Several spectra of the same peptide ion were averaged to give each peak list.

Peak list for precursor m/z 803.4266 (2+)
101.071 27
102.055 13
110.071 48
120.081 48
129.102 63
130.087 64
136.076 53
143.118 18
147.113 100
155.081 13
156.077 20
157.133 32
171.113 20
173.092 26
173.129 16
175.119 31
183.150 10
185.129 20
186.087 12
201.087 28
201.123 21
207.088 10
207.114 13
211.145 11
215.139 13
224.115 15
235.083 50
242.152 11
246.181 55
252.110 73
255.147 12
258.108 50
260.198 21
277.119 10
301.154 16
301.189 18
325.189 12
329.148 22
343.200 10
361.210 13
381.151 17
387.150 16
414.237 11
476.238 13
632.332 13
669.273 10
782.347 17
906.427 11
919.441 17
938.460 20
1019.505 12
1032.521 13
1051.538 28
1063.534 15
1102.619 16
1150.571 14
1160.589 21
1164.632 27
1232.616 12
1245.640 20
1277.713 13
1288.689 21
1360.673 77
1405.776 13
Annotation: 147.11 = y1; 246.18 = y2; 361.21 = y3; 938.46 = y9; 1051.54 = y10; 1164.63 = y11; 1277.71 = y12; 1405.78 = y14; 201.09 = b2; 258.11 = b3; 329.15 = b4; 1245.64 = b13; 1360.67 = b14; 129.10 = y1-H2O; 130.09 = y1-NH3; 343.20 = y3-H2O; 173.09 = a2; 301.15 = a4; 242.15 = internal GAL; 102.06 = Imm-E
Best candidate: AEGALLINAVGVDDVK with a sodium ion in place of a proton (+21.982 Da) (unlocalised)
ID confidence: 0.99
Protein: Glutarate 2-hydroxylase (glaH, P76621)
Protein positions: 91-106
Protein's organism: Escherichia coli

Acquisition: The sample was taken from Escherichia coli. The peptide ions were fragmented by HCD.